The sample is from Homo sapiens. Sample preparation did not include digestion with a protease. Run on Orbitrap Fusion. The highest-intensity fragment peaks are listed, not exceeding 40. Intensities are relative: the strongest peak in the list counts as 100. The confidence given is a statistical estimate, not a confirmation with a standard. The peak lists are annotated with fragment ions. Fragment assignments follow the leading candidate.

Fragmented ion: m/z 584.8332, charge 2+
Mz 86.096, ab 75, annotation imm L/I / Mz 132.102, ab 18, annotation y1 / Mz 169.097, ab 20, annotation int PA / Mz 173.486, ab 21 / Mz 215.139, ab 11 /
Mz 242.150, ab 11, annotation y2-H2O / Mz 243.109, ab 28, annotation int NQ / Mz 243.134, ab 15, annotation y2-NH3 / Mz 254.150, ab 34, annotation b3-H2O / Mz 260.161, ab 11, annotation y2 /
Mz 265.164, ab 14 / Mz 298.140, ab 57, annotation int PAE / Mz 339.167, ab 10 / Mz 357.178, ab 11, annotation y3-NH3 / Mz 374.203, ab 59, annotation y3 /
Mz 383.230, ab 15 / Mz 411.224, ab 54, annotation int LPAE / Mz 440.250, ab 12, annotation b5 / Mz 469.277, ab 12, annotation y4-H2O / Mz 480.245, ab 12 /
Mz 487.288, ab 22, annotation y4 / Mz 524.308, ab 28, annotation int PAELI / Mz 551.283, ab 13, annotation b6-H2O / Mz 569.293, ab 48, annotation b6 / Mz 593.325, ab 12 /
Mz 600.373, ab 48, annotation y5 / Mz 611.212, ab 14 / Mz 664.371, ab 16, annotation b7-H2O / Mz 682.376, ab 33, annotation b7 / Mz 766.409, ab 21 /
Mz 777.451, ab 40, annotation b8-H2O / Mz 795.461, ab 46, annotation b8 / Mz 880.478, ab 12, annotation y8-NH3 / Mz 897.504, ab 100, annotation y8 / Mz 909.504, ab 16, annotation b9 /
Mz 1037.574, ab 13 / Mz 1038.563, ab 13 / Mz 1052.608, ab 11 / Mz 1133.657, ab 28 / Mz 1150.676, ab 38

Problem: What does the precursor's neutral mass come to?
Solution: M = (m/z − 1.00728) × 2 = 1167.652 Da.

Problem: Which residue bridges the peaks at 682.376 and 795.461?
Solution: Observed 113.085, residue mass 113.084, matched to leucine or isoleucine (L/I).

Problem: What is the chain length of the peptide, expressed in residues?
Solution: Number of residues: 11.

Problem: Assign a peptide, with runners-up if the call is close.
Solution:
  ASLPAELINQI 0.99

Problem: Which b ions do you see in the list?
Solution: b5, b6, b7, b8 and b9.